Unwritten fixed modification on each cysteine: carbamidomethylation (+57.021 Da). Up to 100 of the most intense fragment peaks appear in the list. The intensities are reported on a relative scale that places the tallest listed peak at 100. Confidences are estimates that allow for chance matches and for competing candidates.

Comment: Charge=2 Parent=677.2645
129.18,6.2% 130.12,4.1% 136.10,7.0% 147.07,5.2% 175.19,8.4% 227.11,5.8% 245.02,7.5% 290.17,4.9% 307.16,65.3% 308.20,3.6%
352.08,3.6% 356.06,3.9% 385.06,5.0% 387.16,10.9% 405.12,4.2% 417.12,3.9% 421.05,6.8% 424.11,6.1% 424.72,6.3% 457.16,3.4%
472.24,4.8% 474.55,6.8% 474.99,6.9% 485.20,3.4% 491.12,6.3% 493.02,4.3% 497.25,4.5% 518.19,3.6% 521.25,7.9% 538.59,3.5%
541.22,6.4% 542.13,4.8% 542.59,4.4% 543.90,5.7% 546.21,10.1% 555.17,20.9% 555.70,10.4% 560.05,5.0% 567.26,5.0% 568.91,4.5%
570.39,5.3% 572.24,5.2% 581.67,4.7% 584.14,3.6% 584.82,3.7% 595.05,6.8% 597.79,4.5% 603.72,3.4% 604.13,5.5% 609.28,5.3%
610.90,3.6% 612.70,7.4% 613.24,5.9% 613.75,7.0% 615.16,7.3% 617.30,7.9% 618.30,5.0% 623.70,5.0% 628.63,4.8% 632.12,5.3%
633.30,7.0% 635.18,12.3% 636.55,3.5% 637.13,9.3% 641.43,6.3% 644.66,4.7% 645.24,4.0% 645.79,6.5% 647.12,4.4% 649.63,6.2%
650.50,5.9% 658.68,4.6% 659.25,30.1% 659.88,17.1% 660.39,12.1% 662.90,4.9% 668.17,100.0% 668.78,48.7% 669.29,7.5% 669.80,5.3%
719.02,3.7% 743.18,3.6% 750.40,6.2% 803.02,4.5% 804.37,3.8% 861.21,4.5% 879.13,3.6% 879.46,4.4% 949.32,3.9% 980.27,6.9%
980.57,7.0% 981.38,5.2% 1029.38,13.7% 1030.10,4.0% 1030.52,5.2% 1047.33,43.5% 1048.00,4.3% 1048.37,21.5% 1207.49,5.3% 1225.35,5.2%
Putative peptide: EDETEDRGDCK
Estimated confidence: 99%
Not ruled out: -
Monoisotopic mass: 1352.5150 Da | Precursor error: -0.4 ppm | Bonds covered: 7 of 10 | Observed mass: 1352.514 Da | Order taken from the database: E1-D2, R7-D9
Fragment matches:
ion	m/z
prec-H2O++	668.17
y2	307.16
b9	1047.33
y9++	555.17
b9-H2O	1029.38
y5	635.18
y9-H2O++	546.21
y5-H2O	617.30
b2	245.02
y8	980.27
b4	474.99
y6	750.40
b2-H2O	227.11
b5	604.13
y1	147.07
y7-H2O	861.21
y7	879.46
y3-NH3	405.12
b3-H2O	356.06
b4-H2O	457.16

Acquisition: The sample under study is from Mus musculus. Proteins were proteolysed with trypsin. Acquisition: HCD on Orbitrap Fusion Lumos. Fragment tolerance: 0.5 m/z.